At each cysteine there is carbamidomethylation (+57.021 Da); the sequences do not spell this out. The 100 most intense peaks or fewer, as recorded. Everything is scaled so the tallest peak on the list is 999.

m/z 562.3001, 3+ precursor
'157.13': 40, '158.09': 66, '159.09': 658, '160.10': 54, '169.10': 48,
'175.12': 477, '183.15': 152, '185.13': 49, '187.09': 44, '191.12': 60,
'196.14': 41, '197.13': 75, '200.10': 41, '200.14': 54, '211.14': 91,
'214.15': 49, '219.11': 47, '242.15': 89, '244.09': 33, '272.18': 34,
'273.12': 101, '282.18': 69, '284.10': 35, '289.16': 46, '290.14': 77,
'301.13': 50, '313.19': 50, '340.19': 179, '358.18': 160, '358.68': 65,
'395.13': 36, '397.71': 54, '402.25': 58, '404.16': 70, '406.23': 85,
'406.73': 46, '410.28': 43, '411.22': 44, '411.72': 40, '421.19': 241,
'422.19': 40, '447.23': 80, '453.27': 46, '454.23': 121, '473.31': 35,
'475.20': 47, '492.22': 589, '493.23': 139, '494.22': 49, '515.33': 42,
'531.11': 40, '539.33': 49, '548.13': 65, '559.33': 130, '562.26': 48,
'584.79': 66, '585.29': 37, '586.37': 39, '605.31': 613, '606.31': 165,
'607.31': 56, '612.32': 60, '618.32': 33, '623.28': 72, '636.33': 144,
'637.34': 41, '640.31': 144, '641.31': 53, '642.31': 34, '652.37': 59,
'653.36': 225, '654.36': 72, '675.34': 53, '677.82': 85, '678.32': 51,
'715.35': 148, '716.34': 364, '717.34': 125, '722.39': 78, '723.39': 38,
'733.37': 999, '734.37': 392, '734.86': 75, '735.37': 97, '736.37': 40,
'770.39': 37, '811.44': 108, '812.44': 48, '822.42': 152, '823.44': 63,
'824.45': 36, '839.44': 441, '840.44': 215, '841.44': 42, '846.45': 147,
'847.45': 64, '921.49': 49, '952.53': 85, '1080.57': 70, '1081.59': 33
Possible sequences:
  KAPIENWIQLAMDR - 99%
Elemental formula: C75H121N21O21S | Error: +1.1 ppm | Explained intensity: 80% | Source protein: Isocitrate dehydrogenase [NADP] (icd, Q5LKR6) | Observed mass: 1683.878 Da
Peak annotations: 157.13 = int LA-CO; 158.09 = y1-NH3; 159.09 = imm. W; 160.10 = imm. W iso1; 169.10 = int AP; 175.12 = y1; 183.15 = int PI-CO; 185.13 = int LA; 197.13 = b4-NH3^2; 200.14 = b2; 211.14 = int PI; 214.15 = int IQ-CO; 242.15 = int IQ; 244.09 = int EN; 273.12 = y2-NH3; 282.18 = int API; 290.14 = y2; 301.13 = int NW; 313.19 = int QLA; 340.19 = int PIE; 358.18 = y6-H2O^2; 358.68 = y6-H2O^2 iso1; 404.16 = y3-NH3; 411.22 = b7-H2O^2; 421.19 = y3; 422.19 = y3 iso1; 454.23 = int PIEN; 475.20 = y4-NH3; 492.22 = y4; 493.23 = y4 iso1; 605.31 = y5; 606.31 = y5 iso1; 636.33 = b6-NH3; 637.34 = b6-NH3 iso1; 640.31 = int PIENW; 641.31 = int PIENW iso1; 653.36 = b6; 654.36 = b6 iso1; 715.35 = y6-H2O; 716.34 = y6-NH3; 717.34 = y6-NH3 iso1; 733.37 = y6; 734.37 = y6 iso1; 735.37 = y6 iso2; 736.37 = y6 iso3; 770.39 = y13-NH3^2; 811.44 = a7; 812.44 = a7 iso1; 822.42 = b7-NH3; 839.44 = b7; 840.44 = b7 iso1; 841.44 = b7 iso2; 846.45 = y7; 847.45 = y7 iso1; 952.53 = b8; 1080.57 = b9; 1081.59 = b9 iso1

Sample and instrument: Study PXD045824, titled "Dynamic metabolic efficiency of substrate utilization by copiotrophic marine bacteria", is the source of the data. Species in the dataset: Alteromonas macleodii and Ruegeria pomeroyi DSS-3. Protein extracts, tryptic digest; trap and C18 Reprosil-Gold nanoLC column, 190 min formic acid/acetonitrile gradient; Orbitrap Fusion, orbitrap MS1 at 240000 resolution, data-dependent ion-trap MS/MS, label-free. Sample conditions: strain: DSS-3; material: cells; medium: acetate. Digestion protease: trypsin. MS/MS acquired on Orbitrap Fusion.